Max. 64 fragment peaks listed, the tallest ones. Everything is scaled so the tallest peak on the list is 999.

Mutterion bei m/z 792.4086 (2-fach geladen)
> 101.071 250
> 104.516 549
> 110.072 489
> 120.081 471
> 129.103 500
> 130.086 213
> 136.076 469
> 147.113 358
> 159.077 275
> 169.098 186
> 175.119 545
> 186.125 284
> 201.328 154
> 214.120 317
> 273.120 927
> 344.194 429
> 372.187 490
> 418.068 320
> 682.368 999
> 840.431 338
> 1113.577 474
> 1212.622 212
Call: SANVVTTASAPPHGFK (90%)
Modifications: none
Formula: C70H110N20O22
Theoretical neutral mass: 1582.8104 Da
Precursor error: -4.9 ppm
Bond coverage: 7 of 15
Observed mass: 1582.803 Da
What each peak is:
mz,ion
110.07,immonium H
120.08,immonium F
129.10,y1-H2O
130.09,y1-NH3
147.11,y1
159.08,b2
169.10,AP internal
186.13,NV-CO internal
214.12,NV internal
273.12,b3
344.19,a4
372.19,b4
682.37,y6
840.43,y8
1113.58,y11

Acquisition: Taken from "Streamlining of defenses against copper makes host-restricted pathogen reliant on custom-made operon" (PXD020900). Sample organism: Bordetella bronchiseptica. The sample: material: cells; medium: Stainer-Scholte medium. Protease for the digest: trypsin. Acquisition was done on Q Exactive.